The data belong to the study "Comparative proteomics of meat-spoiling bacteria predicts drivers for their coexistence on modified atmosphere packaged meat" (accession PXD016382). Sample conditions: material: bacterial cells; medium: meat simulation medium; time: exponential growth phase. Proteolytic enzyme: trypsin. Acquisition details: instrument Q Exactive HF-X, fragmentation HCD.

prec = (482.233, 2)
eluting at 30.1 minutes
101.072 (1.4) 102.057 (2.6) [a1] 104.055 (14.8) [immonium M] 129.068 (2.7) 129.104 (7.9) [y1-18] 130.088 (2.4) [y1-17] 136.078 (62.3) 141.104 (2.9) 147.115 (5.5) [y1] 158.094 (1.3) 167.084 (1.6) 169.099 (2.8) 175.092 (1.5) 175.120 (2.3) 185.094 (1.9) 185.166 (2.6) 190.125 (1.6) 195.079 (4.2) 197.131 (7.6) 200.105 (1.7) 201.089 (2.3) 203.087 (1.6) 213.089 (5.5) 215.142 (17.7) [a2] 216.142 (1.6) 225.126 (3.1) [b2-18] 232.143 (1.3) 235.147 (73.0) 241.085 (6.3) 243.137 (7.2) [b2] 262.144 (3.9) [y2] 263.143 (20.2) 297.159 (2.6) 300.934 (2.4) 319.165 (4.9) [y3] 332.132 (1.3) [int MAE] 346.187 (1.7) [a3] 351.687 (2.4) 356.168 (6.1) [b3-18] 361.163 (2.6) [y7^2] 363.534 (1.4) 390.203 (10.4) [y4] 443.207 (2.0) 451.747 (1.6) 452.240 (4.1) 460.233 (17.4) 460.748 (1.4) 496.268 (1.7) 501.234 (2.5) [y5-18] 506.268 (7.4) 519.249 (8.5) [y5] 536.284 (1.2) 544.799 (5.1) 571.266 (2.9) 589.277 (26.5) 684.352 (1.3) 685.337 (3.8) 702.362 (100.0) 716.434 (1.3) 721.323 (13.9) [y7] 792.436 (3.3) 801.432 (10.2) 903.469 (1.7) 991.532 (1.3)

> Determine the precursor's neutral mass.
First m/z − 1.00728, then × 2: 962.451 Da.

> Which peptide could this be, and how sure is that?
ELMAEAGDK (0.99)
Probably mixed in: YVLENNGR (2+), giving y1 175.120, y2 232.143, b2 263.143, y4 460.233, y5 589.277, y6 702.362, y7 801.432